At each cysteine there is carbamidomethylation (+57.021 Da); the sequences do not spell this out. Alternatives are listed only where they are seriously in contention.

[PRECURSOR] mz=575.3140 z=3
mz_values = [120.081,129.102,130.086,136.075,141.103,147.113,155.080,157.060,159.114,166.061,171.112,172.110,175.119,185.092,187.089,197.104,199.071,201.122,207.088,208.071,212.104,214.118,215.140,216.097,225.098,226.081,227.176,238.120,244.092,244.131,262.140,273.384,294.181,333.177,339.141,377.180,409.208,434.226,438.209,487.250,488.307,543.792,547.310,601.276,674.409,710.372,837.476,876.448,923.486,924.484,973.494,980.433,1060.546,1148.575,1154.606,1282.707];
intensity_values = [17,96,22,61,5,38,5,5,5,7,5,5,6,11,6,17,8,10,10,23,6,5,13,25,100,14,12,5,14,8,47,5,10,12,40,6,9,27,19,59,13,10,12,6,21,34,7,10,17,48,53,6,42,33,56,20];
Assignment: NEVVKPGYYSVLLDK (almost certain, 99%)
Modifications: none
Elemental formula: C80H126N18O24
Monoisotopic mass: 1722.9192 Da
Explained intensity: 37%
Bonds covered: 8 of 14
Neutral mass: 1722.920 Da
Stretches of unproven order: N1-E2, P6-Y8, S10-V11
Matched peaks: 129.102: y1-H2O | 136.075: Y immonium | 1154.606: y10 | 262.140: y2 | 147.113: y1 | 216.097: a2 | 130.086: y1-NH3 | 674.409: y6 | 1282.707: y11 | 226.081: b2-H2O | 244.092: b2 | 488.307: y4 | 244.131: y2-H2O | 837.476: y7

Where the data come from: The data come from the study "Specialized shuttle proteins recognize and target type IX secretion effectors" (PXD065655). The analysed material came from Flavobacterium johnsoniae. Sample details: strain: CJ1827 (streptomycin-resistant derivative of ATCC 17061); material: cell lysate; medium: Casitone Yeast Extract (CYE); extract: anti-GFP co-immunoprecipitation after DSSO cross-linking. Digested with trypsin. The instrument was Q Exactive Plus. Multiply charged fragments may be listed at their singly charged m/z, since the data were charge-deconvoluted.